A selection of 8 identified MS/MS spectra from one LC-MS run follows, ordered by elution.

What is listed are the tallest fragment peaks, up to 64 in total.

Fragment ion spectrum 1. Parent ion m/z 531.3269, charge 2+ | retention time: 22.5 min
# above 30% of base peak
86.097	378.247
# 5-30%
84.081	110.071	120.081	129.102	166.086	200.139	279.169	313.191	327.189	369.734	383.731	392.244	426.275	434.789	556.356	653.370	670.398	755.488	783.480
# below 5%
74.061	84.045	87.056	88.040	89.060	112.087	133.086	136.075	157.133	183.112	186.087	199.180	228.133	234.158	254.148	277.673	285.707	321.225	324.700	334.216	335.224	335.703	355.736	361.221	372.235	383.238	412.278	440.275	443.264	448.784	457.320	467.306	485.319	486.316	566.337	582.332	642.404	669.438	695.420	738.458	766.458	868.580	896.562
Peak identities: 166.086 is y1, 279.169 is y2, 372.235 is b3, 485.319 is b4, 556.356 is b5, 670.398 is b6, 335.703 is b6++, 783.480 is b7, 392.244 is b7++, 896.562 is b8, 448.784 is b8++, 467.306 is b4-H2O, 234.158 is b4-H2O++, 653.370 is b6-NH3, 327.189 is b6-NH3++, 766.458 is b7-NH3, 383.238 is b7-H2O++, 383.731 is b7-NH3++, 440.275 is b8-NH3++, 457.320 is a4, 642.404 is a6, 755.488 is a7, 186.087 is int(AN), 200.139 is int(NI-CO), 228.133 is int(NI), 84.081 is immonium K-NH3, 86.097 is immonium L/I, 87.056 is immonium N, 112.087 is immonium R-NH3, 120.081 is immonium F
Suggested sequence: RSKLANILF, 99%
Mass error: -0.1 ppm
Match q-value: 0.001
Protein: Retinol dehydrogenase 14 (RDH14, Q9HBH5)
Residues: 219-227

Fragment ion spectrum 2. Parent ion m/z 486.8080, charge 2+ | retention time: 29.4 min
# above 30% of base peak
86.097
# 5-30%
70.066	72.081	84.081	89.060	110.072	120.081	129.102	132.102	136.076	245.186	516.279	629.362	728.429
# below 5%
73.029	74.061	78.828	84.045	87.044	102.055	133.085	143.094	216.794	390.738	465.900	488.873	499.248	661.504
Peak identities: 132.102 is y1, 245.186 is y2, 516.279 is b5, 629.362 is b6, 728.429 is b7, 499.248 is b5-NH3, 72.081 is immonium V, 84.081 is immonium K-NH3, 86.097 is immonium L/I
Suggested sequence: KSSNVIVLL, 99%
Mass error: -0.1 ppm
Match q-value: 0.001
Protein: Golgi pH regulator A (GPR89A, B7ZAQ6)
Residues: 374-382

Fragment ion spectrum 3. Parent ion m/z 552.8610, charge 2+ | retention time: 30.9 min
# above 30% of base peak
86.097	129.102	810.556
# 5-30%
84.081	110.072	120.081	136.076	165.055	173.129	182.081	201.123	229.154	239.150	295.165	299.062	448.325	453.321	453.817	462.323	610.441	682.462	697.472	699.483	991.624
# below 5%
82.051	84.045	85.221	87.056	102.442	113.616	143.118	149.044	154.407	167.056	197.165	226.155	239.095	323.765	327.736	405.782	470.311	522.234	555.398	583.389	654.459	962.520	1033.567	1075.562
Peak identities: 182.081 is y1, 295.165 is y2, 991.624 is y8, 201.123 is b2, 470.311 is b4, 583.389 is b5, 682.462 is b6, 810.556 is b7, 405.782 is b7++, 462.323 is b8++, 453.321 is b8-H2O++, 173.129 is a2, 555.398 is a5, 84.081 is immonium K-NH3, 86.097 is immonium L/I, 136.076 is immonium Y
Suggested sequence: ISLRLVKLY, 99%
Mass error: +0.7 ppm
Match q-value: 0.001
Protein: Dedicator of cytokinesis protein 11 (DOCK11, Q5JSL3)
Residues: 1795-1803

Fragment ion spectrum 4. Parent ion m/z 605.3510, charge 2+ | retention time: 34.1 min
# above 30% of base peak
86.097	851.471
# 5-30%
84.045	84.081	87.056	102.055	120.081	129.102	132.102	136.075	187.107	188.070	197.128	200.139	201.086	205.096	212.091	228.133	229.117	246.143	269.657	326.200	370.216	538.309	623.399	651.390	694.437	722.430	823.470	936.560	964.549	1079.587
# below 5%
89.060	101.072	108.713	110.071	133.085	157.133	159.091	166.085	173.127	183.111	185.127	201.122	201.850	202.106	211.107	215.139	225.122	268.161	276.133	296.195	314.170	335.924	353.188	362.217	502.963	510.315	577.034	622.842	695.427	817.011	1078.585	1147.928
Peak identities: 132.102 is y1, 246.143 is y2, 370.216 is b3, 538.309 is b5, 269.657 is b5++, 651.390 is b6, 326.200 is b6++, 722.430 is b7, 851.471 is b8, 964.549 is b9, 1078.585 is b10, 228.133 is y2-H2O, 229.117 is y2-NH3, 353.188 is b3-NH3, 510.315 is a5, 623.399 is a6, 694.437 is a7, 823.470 is a8, 936.560 is a9, 157.133 is int(AL-CO), 185.127 is int(AL), 201.086 is int(AE), 314.170 is int(LAE), 84.045 is immonium E-H2O, 86.097 is immonium L/I, 87.056 is immonium N, 102.055 is immonium E
Suggested sequence: RVNPALAELNL, 99%
Mass error: -0.2 ppm
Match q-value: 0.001
Protein: Ribonuclease inhibitor (RNH1, P13489)
Residues: 53-63

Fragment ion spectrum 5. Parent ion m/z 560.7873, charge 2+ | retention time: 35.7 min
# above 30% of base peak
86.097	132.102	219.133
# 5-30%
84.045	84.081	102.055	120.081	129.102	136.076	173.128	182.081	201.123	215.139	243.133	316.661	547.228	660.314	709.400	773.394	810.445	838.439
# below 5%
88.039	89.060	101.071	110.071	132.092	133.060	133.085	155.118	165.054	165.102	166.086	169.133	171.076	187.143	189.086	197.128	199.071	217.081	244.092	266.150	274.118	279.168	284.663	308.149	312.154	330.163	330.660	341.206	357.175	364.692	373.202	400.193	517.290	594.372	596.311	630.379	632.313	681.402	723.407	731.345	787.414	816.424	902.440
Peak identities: 132.102 is y1, 219.133 is y2, 244.092 is b2, 400.193 is b3, 547.228 is b4, 274.118 is b4++, 660.314 is b5, 330.660 is b5++, 773.394 is b6, 902.440 is b7, 201.123 is y2-H2O, 330.163 is y3-H2O, 596.311 is b5-CH4SO, 709.400 is b6-CH4SO, 838.439 is b7-CH4SO, 88.039 is a1, 632.313 is a5, 189.086 is int(ES-CO), 199.071 is int(ES-H2O), 215.139 is int(LE-CO), 217.081 is int(ES), 243.133 is int(LE), 84.045 is immonium E-H2O, 86.097 is immonium L/I, 101.071 is immonium Q, 102.055 is immonium E
Suggested sequence: DQRM(ox)LLESL, 99%
Mass error: +0.6 ppm
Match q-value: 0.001
Protein: F-box only protein 30 (FBXO30, Q8TB52)
Residues: 128-136

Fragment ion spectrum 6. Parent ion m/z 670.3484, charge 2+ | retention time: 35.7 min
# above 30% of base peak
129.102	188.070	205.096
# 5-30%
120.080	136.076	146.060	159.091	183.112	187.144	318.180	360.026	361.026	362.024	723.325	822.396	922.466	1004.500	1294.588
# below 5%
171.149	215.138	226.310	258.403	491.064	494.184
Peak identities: 205.096 is y1, 318.180 is y2, 723.325 is b6, 822.396 is b7, 1004.500 is b9-H2O, 136.076 is immonium Y, 159.091 is immonium W
Suggested sequence: KTYSNEVVTLW, 90%
Mass error: +0.2 ppm
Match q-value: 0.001

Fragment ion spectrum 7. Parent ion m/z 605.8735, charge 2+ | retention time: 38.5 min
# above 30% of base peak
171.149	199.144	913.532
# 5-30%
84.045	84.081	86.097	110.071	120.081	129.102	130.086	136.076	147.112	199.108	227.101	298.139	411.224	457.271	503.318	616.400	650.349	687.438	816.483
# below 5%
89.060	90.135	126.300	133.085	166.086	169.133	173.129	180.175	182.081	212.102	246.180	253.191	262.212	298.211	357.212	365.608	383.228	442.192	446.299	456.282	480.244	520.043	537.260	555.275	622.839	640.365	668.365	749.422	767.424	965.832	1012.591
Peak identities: 147.112 is y1, 246.180 is y2, 446.299 is y4, 503.318 is y5, 616.400 is y6, 687.438 is y7, 816.483 is y8, 913.532 is y9, 457.271 is y9++, 1012.591 is y10, 199.144 is b2, 298.211 is b3, 129.102 is y1-H2O, 130.086 is y1-NH3, 171.149 is a2, 199.108 is int(PE-CO), 227.101 is int(PE), 298.139 is int(PEA), 357.212 is int(GSLV), 411.224 is int(PEAI), 555.275 is int(PEAIGS), 84.045 is immonium E-H2O, 84.081 is immonium K-NH3, 86.097 is immonium L/I
Suggested sequence: VVVPEAIGSLVK, 99%
Mass error: -0.7 ppm
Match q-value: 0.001
Protein: Leucine-rich repeat-containing protein 28 (LRRC28, Q86X40)
Residues: 78-89

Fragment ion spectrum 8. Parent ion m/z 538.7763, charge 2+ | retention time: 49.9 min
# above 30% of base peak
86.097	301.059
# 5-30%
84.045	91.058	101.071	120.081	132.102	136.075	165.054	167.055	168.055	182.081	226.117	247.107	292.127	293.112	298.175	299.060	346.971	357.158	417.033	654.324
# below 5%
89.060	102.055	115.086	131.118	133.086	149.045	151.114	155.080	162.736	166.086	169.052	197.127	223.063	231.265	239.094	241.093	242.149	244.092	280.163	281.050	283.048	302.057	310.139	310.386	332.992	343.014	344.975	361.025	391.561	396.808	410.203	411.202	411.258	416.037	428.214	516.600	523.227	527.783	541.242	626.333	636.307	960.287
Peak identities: 182.081 is y1, 310.139 is y2, 226.117 is b2, 357.158 is b3, 541.242 is b5, 654.324 is b6, 292.127 is y2-H2O, 293.112 is y2-NH3, 523.227 is b5-H2O, 626.333 is a6, 242.149 is int(LQ), 280.163 is int(PSL-H2O), 298.175 is int(PSL), 411.258 is int(PSLL), 84.045 is immonium Q-NH3, 86.097 is immonium L/I, 101.071 is immonium Q, 136.075 is immonium Y
Suggested sequence: PQMPSLLQY, 99%
Mass error: +0.8 ppm
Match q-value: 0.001
Protein: General transcription factor IIH subunit 3 (GTF2H3, Q13889)
Residues: 218-226

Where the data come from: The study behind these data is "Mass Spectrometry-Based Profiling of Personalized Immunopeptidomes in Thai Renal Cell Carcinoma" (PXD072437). This sample is of Homo sapiens origin. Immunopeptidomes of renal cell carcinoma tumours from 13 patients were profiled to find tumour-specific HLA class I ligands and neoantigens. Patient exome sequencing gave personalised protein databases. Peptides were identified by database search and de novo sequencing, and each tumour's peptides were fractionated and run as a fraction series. Sample details: material: kidney tumour tissue; clinical group: renal cell carcinoma; extract: HLA class I immunopeptides (W6/32 immunoprecipitation); fraction: 6. Digestion: none; peptides measured without protease treatment. Spectra from Q Exactive HF.